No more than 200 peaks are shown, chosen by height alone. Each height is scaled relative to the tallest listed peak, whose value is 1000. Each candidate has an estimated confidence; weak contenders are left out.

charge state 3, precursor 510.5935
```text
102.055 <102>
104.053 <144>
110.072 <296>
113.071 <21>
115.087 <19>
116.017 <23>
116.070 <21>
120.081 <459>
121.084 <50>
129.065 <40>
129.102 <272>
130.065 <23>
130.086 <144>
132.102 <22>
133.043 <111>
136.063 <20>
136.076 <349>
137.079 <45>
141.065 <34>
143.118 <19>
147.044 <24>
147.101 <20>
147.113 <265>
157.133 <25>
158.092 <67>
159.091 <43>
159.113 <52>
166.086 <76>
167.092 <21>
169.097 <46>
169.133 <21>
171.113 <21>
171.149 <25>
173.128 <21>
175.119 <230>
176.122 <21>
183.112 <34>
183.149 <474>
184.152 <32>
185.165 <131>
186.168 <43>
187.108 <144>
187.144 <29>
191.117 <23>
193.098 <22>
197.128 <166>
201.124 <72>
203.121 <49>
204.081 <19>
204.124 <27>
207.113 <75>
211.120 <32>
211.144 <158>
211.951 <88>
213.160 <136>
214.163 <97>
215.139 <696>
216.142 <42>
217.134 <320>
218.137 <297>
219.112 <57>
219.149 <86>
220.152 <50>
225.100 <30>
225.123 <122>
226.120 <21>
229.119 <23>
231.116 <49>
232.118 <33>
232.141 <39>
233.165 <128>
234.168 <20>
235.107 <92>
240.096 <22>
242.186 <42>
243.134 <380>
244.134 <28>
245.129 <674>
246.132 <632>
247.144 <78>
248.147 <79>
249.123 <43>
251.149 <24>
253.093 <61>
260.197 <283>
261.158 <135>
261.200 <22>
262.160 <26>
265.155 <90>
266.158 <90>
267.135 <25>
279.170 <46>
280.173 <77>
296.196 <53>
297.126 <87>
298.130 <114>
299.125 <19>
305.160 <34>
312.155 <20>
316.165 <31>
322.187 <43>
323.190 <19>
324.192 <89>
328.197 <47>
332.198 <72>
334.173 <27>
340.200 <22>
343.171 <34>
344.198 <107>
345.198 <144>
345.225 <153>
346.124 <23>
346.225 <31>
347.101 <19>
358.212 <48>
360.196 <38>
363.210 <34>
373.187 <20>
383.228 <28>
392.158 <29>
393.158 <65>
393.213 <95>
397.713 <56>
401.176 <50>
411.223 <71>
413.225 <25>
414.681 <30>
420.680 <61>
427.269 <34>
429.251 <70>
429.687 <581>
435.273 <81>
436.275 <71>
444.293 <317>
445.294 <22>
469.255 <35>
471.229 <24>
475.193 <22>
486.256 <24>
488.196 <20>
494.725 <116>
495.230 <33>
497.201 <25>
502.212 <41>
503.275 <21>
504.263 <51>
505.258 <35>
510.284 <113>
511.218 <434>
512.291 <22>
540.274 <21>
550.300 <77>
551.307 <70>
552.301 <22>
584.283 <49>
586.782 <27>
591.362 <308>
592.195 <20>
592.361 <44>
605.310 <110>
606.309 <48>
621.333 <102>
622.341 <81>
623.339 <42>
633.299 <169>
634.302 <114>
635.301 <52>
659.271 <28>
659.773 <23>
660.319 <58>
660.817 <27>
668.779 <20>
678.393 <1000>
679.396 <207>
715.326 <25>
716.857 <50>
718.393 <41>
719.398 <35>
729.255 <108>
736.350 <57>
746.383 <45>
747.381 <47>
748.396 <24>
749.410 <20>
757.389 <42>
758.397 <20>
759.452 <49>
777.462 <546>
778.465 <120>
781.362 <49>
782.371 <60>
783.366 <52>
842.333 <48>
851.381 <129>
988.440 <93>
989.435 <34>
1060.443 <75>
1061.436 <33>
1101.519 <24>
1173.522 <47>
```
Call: PLFAIHDMTEDLK (0.99)
PTMs: none
Error: -0.6 ppm
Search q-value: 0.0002
From protein: Protein disulfide-isomerase (PDI1, P17967)
Specificity: one end was not made by the enzyme
Marked peaks:
ion	m/z
y1	147.113
y2	260.197
y4	504.263
y5	605.310
y6	736.350
y7	851.381
y8	988.440
y8++	494.725
y9	1101.519
y10++	586.782
y11++	660.319
y12++	716.857
b2	211.144
b3	358.212
b4	429.251
b6++	340.200
b7++	397.713
y1-H2O	129.102
y1-NH3	130.086
y2-H2O	242.186
y4-H2O	486.256
a2	183.149
internal AIH	322.187
internal LFA	332.198
internal TED	346.124
internal FAIH	469.255
E immonium	102.055
M immonium	104.053
H immonium	110.072
F immonium	120.081
F immonium M+1	121.084
a2 M+1	184.152
y2 M+1	261.200
internal AIH M+1	323.190
y8++ M+1	495.230
y5 M+1	606.309
y11++ M+1	660.817
y8 M+1	989.435

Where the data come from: Sample organism: Saccharomyces cerevisiae. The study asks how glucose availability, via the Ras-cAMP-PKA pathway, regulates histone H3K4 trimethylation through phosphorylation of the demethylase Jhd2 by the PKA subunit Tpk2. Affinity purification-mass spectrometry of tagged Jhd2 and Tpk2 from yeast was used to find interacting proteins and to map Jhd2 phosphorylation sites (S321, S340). The sample: material: affinity-purified protein complexes from cell lysate; medium: YPD rich medium; time: grown to OD600 1.0; extract: anti-FLAG or IgG bead affinity purification, on-bead trypsin digest. Cleaved with trypsin. Instrument: Q Exactive HF; fragmentation: HCD.